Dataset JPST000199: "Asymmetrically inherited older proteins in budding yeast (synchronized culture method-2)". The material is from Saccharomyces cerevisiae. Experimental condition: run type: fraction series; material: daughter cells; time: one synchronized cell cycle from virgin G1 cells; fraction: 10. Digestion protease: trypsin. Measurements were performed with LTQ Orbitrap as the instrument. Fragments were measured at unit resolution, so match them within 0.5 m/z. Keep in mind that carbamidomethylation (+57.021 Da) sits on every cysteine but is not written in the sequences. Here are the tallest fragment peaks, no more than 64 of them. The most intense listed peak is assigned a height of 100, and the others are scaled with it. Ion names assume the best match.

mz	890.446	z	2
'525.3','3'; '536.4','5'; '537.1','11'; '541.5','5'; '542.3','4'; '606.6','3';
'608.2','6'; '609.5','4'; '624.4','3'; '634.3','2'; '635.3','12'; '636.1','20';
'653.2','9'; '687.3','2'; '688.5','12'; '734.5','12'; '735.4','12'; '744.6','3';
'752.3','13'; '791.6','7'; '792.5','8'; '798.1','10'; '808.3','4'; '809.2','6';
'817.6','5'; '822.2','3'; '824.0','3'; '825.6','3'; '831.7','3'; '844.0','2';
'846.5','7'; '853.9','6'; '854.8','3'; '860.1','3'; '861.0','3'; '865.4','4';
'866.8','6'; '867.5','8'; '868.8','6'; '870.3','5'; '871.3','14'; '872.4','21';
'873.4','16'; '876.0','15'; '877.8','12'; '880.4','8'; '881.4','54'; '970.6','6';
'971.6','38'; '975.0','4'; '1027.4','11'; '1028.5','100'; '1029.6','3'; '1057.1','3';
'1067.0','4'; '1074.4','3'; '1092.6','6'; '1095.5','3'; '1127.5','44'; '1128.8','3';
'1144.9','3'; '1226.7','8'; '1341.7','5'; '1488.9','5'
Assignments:
mz,ion
541.5,y4
688.5,y5 +F
971.6,y8 +PSV
1028.5,y9 +G
1127.5,y10 +V
1226.7,y11 +V
1341.7,y12 +D
1488.9,y13 +F
653.2,b5
752.3,b6 +V
1092.6,b10
537.1,b4-NH3
635.3,b5-H2O
636.1,b5-NH3
734.5,b6-H2O
735.4,b6-NH3
792.5,b7-NH3
1074.4,b10-H2O
881.4,precursor-H2O^2+
1029.6,y9 M+1
Shortlist:
- QYFDVVGPSVFSCLR[Label:13C(6)], confident, 99%
Mods: a heavy SILAC label on R15
Formula: C75[13C]6H120N20O23S
Bonds covered: 8 of 14
From protein: eIF-2-alpha kinase activator GCN1 (GCN1, P33892)
Position in protein: 2551-2565
Organism: Saccharomyces cerevisiae